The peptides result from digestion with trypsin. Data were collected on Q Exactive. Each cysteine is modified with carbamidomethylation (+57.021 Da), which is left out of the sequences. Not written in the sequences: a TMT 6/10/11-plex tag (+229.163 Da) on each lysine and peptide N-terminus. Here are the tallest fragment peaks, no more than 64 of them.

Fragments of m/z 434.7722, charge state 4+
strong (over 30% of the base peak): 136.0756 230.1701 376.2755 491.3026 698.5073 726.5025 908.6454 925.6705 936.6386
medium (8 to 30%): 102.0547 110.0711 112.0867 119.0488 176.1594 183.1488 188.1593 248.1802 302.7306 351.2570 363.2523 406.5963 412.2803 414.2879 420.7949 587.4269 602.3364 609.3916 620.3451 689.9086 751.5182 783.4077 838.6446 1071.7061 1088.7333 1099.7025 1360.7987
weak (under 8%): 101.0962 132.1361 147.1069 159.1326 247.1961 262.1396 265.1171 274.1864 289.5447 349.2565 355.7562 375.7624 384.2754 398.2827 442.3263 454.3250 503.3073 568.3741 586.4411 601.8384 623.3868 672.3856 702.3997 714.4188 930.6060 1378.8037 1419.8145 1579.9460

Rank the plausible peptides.
KRPIYEDK
Match confidence: confident, 99%
Competing matches: none found

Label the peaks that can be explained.
102.0547	Imm-E
112.0867	Imm-R-NH3
136.0756	Imm-Y
230.1701	tag ion
376.2755	y_1
412.2803	b_3-NH3++
420.7949	b_3++
491.3026	y_2
587.4269	b_1
602.3364	y_3-H2O
620.3451	y_3
623.3868	b_6++
672.3856	b_7-NH3++
726.5025	b_2-NH3
783.4077	y_4
936.6386	b_4-NH3
1099.7025	b_5-NH3
1360.7987	b_7

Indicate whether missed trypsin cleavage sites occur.
1 missed, following K1.

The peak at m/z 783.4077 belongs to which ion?
m/z 783.4077 is y_4: the last 4 residues (YEDK), charge 1+.